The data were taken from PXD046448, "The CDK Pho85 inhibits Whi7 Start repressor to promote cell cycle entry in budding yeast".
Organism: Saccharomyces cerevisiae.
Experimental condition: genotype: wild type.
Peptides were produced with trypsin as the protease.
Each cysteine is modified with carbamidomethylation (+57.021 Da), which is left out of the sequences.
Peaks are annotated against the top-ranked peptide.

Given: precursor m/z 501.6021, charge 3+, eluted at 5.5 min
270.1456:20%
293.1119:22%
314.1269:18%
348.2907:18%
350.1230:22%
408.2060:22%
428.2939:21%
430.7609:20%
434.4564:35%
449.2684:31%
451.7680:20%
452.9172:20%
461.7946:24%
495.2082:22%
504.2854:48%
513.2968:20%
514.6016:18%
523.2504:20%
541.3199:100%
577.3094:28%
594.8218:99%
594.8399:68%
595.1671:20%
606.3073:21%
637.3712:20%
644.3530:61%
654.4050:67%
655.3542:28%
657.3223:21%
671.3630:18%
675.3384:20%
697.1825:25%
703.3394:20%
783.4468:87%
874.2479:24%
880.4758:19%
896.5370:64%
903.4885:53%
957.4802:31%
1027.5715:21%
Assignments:
541.3199	y4
654.4050	y5 +L
783.4468	y6 +E
896.5370	y7 +L
594.8218	y9^2+ +YE
644.3530	y10^2+ +V
637.3712	y5-17
504.2854	y8-18^2+
293.1119	int YE
Likeliest peptide: NTVYELELTHRK
Confidence: firm, 99%
Mods: none
Formula: C66H107N19O21
Theoretical neutral mass: 1501.7889 Da
Mass error: -2.9 ppm
Share of listed intensity explained: 43%
Source protein: General transcriptional corepressor TUP1 (TUP1, P16649)
Location: 57-68
Observed mass: 1501.784 Da